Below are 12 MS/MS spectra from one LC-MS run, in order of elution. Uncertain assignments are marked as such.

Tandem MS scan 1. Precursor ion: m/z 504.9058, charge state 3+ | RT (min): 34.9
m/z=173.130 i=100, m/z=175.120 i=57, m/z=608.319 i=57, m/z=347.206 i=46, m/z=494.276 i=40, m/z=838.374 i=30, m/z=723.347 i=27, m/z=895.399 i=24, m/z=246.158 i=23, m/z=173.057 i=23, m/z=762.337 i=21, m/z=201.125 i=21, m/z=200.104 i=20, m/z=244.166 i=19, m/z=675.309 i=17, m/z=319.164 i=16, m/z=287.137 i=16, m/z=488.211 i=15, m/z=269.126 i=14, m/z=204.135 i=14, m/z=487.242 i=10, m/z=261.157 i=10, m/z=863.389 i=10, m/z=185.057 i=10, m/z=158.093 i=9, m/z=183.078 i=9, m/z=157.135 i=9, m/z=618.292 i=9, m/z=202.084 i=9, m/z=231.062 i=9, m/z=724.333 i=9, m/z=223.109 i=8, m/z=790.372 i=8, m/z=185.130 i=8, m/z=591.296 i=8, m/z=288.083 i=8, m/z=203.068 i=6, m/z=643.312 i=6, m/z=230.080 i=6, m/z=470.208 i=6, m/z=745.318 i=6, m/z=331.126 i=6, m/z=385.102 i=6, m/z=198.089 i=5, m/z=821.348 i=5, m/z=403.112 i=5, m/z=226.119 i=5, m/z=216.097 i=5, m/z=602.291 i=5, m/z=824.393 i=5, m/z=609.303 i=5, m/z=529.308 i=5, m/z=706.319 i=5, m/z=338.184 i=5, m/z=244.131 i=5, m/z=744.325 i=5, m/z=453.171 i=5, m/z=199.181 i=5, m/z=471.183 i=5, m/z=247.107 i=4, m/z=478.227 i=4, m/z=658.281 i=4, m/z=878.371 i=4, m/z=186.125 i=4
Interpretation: SIAQSYTSGNGQN(deam)GK
Estimated confidence: near certain
Monoisotopic mass: 1511.6852 Da; Share of listed intensity explained: 35%
Ions assigned:
173.130 a2
186.125 y2-H2O
201.125 b2
204.135 y2
244.166 a3
269.126 int. AQS-H2O
287.137 int. AQS
319.164 y3
487.242 b5
618.292 y6
658.281 y7-NH3
675.309 y7
744.325 y8-H2O
745.318 y8-NH3
762.337 y8
863.389 y9
895.399 b9

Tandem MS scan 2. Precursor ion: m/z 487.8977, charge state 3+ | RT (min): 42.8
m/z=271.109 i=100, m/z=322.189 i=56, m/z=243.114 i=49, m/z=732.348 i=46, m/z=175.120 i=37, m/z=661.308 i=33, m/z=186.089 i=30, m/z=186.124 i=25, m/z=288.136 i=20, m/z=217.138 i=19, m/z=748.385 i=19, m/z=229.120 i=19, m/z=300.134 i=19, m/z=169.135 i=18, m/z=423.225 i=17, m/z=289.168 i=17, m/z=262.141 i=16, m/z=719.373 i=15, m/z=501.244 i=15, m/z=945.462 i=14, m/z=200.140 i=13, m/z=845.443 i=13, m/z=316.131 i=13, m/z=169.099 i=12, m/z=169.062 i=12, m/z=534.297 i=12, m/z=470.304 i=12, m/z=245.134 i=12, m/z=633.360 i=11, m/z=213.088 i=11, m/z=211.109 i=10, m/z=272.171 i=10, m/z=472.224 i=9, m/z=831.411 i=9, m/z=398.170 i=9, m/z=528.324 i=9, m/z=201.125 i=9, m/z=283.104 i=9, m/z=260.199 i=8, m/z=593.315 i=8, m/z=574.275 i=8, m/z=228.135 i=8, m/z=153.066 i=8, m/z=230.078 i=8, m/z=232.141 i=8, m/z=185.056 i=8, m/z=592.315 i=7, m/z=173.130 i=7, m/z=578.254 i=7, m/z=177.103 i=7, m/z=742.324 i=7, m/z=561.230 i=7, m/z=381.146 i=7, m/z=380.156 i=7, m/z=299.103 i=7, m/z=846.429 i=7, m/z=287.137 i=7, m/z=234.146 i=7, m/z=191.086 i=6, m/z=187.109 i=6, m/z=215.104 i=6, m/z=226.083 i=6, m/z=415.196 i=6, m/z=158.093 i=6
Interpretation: DNK(cam)YYEANM(ox)IK
Estimated confidence: long shot
Ions assigned:
230.078 b2
260.199 y2
398.170 b3-NH3
415.196 b3
561.230 b4-NH3
578.254 b4
592.315 y5

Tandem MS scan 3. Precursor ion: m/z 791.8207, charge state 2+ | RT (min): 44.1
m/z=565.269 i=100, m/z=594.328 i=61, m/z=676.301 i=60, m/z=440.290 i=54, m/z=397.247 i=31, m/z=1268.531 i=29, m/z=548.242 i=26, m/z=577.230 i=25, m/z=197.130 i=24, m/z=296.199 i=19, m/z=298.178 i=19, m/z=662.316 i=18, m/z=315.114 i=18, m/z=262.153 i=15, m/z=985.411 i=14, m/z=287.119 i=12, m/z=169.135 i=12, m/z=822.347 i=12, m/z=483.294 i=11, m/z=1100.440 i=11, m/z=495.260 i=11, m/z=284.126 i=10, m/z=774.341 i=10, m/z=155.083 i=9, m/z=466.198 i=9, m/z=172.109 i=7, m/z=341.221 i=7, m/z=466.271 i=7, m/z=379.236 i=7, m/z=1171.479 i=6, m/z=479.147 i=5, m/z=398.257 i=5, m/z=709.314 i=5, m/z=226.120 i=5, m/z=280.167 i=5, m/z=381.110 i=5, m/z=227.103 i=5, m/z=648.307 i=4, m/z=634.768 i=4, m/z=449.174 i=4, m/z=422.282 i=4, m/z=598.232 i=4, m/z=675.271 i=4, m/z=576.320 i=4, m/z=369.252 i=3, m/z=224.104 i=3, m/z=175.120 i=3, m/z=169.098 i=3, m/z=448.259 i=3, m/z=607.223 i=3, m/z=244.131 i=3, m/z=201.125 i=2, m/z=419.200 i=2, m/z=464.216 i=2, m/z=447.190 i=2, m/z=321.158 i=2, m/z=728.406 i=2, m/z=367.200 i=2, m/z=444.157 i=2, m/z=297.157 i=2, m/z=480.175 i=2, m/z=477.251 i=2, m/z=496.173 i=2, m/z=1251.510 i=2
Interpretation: (+26)-AGC(cam)PADYC(cam)PTSDSR
Estimated confidence: very likely
Monoisotopic mass: 1581.6188 Da; Share of listed intensity explained: 23%; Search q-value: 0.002
Ions assigned:
155.083 b2
169.098 int. PA
175.120 y1
262.153 y2
284.126 int. PAD
287.119 a3
315.114 b3
444.157 int. C(cam)PAD
447.190 y4-NH3
464.216 y4
598.232 b6
607.223 int. PADYC(cam)
634.768 y11²⁺
662.316 y6
822.347 y7
985.411 y8
1100.440 y9
1171.479 y10
1251.510 y11-NH3
1268.531 y11

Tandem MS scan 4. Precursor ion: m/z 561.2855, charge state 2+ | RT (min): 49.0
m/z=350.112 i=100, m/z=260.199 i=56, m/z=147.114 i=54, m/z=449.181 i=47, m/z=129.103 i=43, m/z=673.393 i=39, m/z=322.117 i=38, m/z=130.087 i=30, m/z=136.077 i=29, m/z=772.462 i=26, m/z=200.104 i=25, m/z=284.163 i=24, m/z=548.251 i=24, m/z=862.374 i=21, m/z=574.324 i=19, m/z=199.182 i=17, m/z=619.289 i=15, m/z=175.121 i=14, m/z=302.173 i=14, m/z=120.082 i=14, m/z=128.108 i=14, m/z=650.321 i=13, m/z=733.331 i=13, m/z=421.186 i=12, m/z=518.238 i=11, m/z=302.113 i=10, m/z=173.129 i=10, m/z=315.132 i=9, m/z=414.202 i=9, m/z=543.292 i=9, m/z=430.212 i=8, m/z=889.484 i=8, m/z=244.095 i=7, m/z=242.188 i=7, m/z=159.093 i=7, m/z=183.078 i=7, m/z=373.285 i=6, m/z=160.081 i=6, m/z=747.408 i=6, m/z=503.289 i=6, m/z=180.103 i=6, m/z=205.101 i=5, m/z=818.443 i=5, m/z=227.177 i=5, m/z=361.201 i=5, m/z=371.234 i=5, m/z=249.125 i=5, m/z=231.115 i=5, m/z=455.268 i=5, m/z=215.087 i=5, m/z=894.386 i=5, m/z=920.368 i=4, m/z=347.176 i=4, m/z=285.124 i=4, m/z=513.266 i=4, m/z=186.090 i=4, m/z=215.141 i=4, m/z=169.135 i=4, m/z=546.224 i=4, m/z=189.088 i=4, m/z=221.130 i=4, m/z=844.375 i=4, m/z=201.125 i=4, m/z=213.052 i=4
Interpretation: DN(-nh3)HVVANELK
Estimated confidence: likely
Ions assigned:
129.103 y1-H2O
130.087 y1-NH3
147.114 y1
186.090 int. AN
213.052 b2
242.188 y2-H2O
244.095 int. NE
260.199 y2
315.132 int. ANE
322.117 a3
350.112 b3
371.234 y3-H2O
414.202 int. VANE
421.186 a4
449.181 b4
455.268 y8²⁺
503.289 y4
548.251 b5
574.324 y5
619.289 b6
673.393 y6
733.331 b7
772.462 y7
862.374 b8

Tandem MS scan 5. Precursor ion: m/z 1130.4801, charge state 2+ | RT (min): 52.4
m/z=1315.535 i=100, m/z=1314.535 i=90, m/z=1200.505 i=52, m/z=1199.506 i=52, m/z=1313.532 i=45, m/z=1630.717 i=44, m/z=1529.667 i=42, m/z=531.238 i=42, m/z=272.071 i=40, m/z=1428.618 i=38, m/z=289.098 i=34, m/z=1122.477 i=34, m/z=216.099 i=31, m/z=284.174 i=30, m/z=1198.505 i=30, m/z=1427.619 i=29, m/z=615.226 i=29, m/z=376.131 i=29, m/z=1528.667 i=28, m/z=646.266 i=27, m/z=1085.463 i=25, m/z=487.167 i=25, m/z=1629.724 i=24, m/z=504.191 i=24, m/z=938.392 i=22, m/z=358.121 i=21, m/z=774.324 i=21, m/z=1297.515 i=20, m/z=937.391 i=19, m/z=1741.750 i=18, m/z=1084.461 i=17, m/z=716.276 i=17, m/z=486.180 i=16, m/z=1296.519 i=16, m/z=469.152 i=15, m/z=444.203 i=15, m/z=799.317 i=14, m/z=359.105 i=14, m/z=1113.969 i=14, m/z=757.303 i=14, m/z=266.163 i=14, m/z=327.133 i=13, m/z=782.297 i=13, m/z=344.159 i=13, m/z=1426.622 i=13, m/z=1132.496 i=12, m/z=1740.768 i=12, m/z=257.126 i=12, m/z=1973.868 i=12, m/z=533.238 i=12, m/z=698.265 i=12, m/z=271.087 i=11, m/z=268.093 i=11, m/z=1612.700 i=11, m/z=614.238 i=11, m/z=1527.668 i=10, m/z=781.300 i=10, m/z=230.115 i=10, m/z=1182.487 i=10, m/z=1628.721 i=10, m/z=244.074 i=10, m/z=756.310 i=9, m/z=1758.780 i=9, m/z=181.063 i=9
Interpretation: QC(cam)SQQTTLN(deam)NFYQDSC(cam)HK
Estimated confidence: very likely
Other possibilities: QC(cam)SQQTTLNN(deam)FYQDSC(cam)HK - long shot
Monoisotopic mass: 2258.9321 Da; Share of listed intensity explained: 42%; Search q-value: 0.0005
Ions assigned (best match):
266.163 y2-H2O
271.087 b2-H2O
272.071 b2-NH3
284.174 y2
289.098 b2
344.159 int. SQQ
358.121 b3-H2O
359.105 b3-NH3
376.131 b3
444.203 y3
486.180 b4-H2O
487.167 b4-NH3
504.191 b4
531.238 y4
614.238 b5-H2O
615.226 b5-NH3
646.266 y5
716.276 b6-NH3
756.310 y6-H2O
757.303 y6-NH3
774.324 y6
937.391 y7
938.392 y7+i
1084.461 y8
1198.505 y9
1313.532 y10
1426.622 y11
1527.668 y12
1628.721 y13

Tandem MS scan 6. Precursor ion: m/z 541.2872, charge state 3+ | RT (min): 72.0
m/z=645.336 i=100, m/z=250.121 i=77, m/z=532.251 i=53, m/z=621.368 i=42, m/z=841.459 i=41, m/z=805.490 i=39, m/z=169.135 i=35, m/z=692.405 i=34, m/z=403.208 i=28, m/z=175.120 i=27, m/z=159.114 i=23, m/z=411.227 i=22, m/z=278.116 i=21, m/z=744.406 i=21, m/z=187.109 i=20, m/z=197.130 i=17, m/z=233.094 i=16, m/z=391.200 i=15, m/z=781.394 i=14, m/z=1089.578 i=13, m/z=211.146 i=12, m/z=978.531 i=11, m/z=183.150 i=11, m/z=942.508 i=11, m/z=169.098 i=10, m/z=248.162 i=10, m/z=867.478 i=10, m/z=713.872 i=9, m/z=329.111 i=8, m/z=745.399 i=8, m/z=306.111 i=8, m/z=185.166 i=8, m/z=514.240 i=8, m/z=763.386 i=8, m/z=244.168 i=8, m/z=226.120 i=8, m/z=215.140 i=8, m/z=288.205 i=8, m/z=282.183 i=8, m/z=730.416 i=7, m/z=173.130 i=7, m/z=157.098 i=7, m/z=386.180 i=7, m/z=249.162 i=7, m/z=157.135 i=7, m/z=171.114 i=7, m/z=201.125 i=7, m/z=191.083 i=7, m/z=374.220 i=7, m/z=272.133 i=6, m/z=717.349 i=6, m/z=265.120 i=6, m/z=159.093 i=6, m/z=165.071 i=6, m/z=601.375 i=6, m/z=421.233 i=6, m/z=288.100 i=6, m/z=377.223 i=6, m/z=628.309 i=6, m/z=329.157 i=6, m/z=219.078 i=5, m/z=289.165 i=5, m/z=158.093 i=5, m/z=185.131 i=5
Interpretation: VSW(diox)KFTPVLENNR
Estimated confidence: very likely
Monoisotopic mass: 1620.8260 Da; Share of listed intensity explained: 53%; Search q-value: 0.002
Ions assigned:
158.093 y1-NH3
159.093 W immonium
159.114 a2
169.098 b2-H2O
169.135 int. PV-CO
175.120 y1
187.109 b2
197.130 int. PV
278.116 int. SW(diox)-CO
288.100 int. SW(diox)-H2O
289.165 y2
306.111 int. SW(diox)
377.223 int. KFT
386.180 y3-NH3
391.200 b6²⁺
403.208 y3
421.233 y7²⁺
514.240 y4-H2O
532.251 y4
628.309 y5-NH3
645.336 y5
744.406 y6
763.386 b6-H2O
781.394 b6
841.459 y7
942.508 y8
1089.578 y9

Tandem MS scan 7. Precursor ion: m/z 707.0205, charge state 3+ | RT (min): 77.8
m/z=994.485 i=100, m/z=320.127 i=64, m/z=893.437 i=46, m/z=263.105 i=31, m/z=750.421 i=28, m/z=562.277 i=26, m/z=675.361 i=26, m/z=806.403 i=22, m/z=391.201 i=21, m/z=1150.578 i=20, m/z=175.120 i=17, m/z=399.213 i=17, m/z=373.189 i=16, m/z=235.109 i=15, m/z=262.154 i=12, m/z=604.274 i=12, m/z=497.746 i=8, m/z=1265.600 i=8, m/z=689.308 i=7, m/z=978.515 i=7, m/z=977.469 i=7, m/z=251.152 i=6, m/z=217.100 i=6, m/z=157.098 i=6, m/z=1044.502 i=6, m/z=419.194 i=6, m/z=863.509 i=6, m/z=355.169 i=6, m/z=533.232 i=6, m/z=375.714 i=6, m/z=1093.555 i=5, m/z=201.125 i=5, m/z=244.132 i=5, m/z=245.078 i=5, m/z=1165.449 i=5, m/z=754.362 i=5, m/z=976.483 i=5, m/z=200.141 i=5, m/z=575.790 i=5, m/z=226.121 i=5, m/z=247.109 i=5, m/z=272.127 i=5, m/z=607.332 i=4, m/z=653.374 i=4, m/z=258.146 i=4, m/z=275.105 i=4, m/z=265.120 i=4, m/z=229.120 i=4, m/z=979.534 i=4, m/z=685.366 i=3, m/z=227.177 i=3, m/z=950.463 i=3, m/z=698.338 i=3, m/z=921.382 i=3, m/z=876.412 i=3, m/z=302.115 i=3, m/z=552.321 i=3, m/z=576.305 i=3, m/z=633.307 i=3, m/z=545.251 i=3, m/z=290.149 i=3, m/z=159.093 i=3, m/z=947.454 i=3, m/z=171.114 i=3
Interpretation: LHENLM(ox)ANNSDLPTYLTR via the M+1 peak
Estimated confidence: very likely
Monoisotopic mass: 2117.0212 Da; Share of listed intensity explained: 11%; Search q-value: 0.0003; Protein's organism: Bombyx mori
Ions assigned:
175.120 y1
251.152 b2
375.714 y6²⁺
552.321 y4
607.332 b5
653.374 y5
750.421 y6
754.362 b6
863.509 y7

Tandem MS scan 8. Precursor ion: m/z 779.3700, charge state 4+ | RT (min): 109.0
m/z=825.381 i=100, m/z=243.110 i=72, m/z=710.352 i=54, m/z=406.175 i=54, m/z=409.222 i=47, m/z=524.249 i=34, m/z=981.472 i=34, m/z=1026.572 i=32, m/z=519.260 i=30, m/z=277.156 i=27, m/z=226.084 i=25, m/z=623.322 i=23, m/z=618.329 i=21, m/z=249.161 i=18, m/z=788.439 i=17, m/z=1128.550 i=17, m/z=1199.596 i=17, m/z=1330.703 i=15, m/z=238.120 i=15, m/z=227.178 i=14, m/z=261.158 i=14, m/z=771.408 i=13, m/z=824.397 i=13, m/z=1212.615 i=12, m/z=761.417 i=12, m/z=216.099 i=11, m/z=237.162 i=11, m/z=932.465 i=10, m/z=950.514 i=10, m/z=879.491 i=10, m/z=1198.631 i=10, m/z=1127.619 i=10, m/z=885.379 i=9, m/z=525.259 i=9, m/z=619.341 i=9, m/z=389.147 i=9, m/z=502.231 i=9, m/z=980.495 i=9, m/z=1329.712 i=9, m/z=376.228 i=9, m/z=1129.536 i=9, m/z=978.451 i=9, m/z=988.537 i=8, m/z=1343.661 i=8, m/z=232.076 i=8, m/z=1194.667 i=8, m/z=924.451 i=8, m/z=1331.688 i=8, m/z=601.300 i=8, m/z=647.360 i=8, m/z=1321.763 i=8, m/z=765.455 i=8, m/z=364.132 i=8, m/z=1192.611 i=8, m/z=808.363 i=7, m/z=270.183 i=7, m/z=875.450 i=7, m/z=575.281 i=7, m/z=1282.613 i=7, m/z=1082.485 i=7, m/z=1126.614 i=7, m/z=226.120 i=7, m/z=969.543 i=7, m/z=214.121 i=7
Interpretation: NQYLVLGVGTNWNGDHM(ox)AFGVN(deam)SVDSFR
Estimated confidence: likely
Other possibilities: NQYLVLGVGTNWNGDH(ox)MAFGVN(deam)SVDSFR - long shot; NQYLVLGVGTNW(ox)NGDHMAFGVN(deam)SVDSFR - long shot
Ions assigned (best match):
214.121 int. GVG
216.099 int. TN
226.084 b2-NH3
243.110 b2
249.161 int. YL-CO
270.183 int. VLG
277.156 int. YL
376.228 int. YLV
389.147 b3-NH3
406.175 b3
409.222 y3
502.231 b4-NH3
519.260 b4
524.249 y4
601.300 b5-NH3
618.329 b5
623.322 y5
710.352 y6
771.408 b7-NH3
788.439 b7
825.381 y7
924.451 y8
981.472 y9
1128.550 y10
1282.613 y12-CH4SO

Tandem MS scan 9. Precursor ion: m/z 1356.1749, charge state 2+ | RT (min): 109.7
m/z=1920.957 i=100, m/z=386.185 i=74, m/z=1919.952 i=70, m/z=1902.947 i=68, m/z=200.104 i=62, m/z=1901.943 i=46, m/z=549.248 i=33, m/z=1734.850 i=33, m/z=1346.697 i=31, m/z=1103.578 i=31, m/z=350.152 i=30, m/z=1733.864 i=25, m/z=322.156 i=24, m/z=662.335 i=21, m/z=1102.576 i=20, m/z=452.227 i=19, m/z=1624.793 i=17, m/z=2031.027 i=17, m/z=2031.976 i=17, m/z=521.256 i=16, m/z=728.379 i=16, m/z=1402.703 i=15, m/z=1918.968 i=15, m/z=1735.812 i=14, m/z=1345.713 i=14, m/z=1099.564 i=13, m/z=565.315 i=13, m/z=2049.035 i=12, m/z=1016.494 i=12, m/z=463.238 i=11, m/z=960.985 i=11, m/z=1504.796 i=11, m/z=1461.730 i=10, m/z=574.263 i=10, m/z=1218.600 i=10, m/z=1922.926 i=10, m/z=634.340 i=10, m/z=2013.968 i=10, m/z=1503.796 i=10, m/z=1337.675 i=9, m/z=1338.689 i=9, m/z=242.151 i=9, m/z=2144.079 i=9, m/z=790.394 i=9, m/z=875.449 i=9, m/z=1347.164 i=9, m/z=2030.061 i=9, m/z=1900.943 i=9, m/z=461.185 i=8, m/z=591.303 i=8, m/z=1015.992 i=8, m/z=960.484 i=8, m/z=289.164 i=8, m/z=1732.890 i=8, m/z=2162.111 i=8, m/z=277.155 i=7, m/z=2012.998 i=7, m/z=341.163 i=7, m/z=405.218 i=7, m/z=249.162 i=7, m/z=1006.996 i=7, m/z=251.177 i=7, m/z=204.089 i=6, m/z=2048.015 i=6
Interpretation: AQWYLQPAKYDKDN(deam)LFYIYNR via the M+1 peak
Estimated confidence: very likely
Monoisotopic mass: 2709.3227 Da; Share of listed intensity explained: 61%
Ions assigned:
200.104 b2
242.151 int. LQ
249.162 int. YL-CO
277.155 int. YL
289.164 y2
322.156 int. WY-CO
350.152 int. WY
386.185 b3
405.218 int. YLQ
452.227 y3
463.238 int. WYL
521.256 a4
549.248 b4
565.315 y4
634.340 a5
662.335 b5
728.379 y5
790.394 b6
875.449 y6
960.985 y15²⁺
1016.494 y16-NH3²⁺
1218.600 y9
1346.697 y10
1347.164 p-NH3²⁺
1624.793 y12
1734.850 y13-H2O
1902.947 y15-H2O
1920.957 y15
2031.027 y16-H2O
2049.035 y16
2144.079 y17-H2O
2162.111 y17

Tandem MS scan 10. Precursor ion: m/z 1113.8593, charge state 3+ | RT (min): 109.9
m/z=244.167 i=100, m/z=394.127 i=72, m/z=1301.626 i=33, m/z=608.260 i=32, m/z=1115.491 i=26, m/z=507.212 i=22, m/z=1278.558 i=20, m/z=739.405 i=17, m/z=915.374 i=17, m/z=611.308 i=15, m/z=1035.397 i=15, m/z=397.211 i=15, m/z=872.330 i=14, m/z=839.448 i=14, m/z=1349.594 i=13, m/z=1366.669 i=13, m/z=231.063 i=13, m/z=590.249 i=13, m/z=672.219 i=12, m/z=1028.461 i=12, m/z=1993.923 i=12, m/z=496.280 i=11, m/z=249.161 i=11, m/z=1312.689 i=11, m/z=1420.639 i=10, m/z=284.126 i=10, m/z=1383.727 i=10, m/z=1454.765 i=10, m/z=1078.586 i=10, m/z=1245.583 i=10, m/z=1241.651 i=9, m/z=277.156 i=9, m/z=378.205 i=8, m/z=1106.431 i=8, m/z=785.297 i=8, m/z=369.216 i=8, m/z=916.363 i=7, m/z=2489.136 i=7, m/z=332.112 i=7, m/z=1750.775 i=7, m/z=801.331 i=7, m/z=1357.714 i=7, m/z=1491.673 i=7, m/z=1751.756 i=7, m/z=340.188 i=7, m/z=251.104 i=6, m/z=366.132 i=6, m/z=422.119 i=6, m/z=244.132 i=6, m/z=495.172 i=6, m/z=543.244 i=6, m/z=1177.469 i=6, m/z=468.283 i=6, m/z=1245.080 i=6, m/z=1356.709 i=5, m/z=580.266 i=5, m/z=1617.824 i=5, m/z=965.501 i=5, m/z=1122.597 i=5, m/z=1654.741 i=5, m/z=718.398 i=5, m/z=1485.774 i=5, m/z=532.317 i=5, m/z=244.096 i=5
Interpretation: DDYLTPEGLVDKPELYAAAYSLNEEN(-nh3)SDPK
Estimated confidence: likely
Ions assigned:
231.063 b2
244.096 int. NE
244.132 int. DK
244.167 y2
249.161 int. YL-CO
251.104 int. YS
277.156 int. YL
284.126 int. PEG
340.188 int. PEL
366.132 a3
378.205 int. YLT
394.127 b3
397.211 int. PEGL
468.283 int. KPEL
496.280 int. PEGLV
507.212 b4
543.244 y5
580.266 a5
590.249 b5-H2O
608.260 b5
611.308 int. PEGLVD
801.331 y7
915.374 y8
1028.461 y9
1115.491 y10
1278.558 y11
1349.594 y12
1366.669 y25²⁺
1420.639 y13
1491.673 y14
1654.741 y15
1993.923 y18

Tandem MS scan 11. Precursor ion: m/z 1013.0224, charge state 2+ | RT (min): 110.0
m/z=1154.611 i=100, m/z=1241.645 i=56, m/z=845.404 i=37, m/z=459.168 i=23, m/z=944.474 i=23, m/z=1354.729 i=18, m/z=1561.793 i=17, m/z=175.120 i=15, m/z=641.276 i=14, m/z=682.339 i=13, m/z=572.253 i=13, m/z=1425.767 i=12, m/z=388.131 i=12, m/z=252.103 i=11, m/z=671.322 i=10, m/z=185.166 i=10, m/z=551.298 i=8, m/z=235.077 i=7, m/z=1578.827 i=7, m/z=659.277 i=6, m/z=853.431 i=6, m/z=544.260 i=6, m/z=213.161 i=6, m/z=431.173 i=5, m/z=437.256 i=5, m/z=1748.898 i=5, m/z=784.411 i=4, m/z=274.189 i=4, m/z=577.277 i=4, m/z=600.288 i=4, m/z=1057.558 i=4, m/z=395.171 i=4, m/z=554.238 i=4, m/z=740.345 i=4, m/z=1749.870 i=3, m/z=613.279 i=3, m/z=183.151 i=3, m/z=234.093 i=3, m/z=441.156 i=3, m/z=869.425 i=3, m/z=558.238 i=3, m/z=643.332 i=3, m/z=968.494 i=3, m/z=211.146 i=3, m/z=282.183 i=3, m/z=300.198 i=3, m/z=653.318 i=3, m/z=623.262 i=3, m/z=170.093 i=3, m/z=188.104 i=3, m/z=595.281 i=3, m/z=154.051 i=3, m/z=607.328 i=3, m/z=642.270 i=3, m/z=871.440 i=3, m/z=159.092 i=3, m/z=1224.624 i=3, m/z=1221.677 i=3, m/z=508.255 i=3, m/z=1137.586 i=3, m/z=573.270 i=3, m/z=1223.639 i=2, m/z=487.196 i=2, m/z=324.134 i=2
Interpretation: IVSM(ox)H(ox)ALSPIVYMNYVR
Estimated confidence: very likely
Monoisotopic mass: 2024.0223 Da; Share of listed intensity explained: 78%; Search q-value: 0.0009; Protein's organism: Bombyx mori
Ions assigned:
175.120 y1
183.151 int. PI-CO
185.166 a2
211.146 int. PI
213.161 b2
235.077 int. SM(ox)
274.189 y2
282.183 b3-H2O
300.198 b3
388.131 int. SM(ox)H(ox)
437.256 y3
459.168 int. SM(ox)H(ox)A
551.298 y4
600.288 b5
607.328 b6-CH4SO
643.332 a6
653.318 b6-H2O
671.322 b6
682.339 y5
784.411 b7
845.404 y6
853.431 b8-H2O
871.440 b8
944.474 y7
968.494 b9
1057.558 y8
1137.586 y9-NH3
1154.611 y9
1223.639 y10-H2O
1224.624 y10-NH3
1241.645 y10
1354.729 y11
1425.767 y12
1561.793 y13-NH3
1578.827 y13
1748.898 y15-CH4SO

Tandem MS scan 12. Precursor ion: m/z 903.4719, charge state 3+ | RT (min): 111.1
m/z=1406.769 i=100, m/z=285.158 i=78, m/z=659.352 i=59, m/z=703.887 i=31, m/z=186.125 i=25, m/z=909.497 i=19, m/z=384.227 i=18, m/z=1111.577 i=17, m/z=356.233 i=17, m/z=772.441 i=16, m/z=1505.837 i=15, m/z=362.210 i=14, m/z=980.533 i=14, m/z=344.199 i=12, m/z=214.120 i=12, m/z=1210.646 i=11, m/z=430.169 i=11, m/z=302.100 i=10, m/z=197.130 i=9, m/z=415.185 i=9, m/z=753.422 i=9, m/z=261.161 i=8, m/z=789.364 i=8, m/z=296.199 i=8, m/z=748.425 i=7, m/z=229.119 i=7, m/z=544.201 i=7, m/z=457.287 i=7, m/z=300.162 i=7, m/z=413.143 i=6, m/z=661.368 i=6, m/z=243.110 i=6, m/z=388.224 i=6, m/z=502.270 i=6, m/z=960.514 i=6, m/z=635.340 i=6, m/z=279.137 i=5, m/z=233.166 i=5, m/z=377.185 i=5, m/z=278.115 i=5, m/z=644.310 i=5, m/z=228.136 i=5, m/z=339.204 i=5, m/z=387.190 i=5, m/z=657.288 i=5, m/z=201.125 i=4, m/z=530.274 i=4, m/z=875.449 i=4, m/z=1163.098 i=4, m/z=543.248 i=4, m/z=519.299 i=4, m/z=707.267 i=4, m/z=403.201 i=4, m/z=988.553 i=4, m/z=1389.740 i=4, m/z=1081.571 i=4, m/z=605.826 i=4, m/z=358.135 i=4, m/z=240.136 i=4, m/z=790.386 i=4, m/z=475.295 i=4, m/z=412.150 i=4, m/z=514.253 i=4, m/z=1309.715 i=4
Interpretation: GINVYNQDADIVPVVMAHLPAGTSAR
Estimated confidence: near certain
Monoisotopic mass: 2707.3752 Da; Share of listed intensity explained: 76%; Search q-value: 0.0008; Protein's organism: Bombyx mori; Peptide ends: one end was not made by the enzyme
Ions assigned:
186.125 int. NV-CO
197.130 int. VP
201.125 int. DI-CO
214.120 int. NV
228.136 int. IN
229.119 int. DI
243.110 int. NQ
278.115 int. YN
285.158 b3
296.199 int. VPV
302.100 int. DAD
339.204 int. LPAG
356.233 a4
377.185 int. NVY
384.227 b4
415.185 int. DADI
605.826 y12²⁺
635.340 int. PVVMAH
644.310 b6-NH3
659.352 y7
703.887 y14²⁺
753.422 y15²⁺
772.441 y8
909.497 y9
960.514 y19²⁺
980.533 y10
1081.571 y21²⁺
1111.577 y11
1163.098 y22²⁺
1210.646 y12
1309.715 y13
1389.740 y14-NH3
1406.769 y14
1505.837 y15

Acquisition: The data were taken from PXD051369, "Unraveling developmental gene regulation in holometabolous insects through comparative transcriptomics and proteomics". organism=Bombyx mori. The sample: material: whole animal; time: egg, freshly laid (white); stage: egg. The digesting enzyme was trypsin. Setup: Orbitrap Exploris 480, HCD.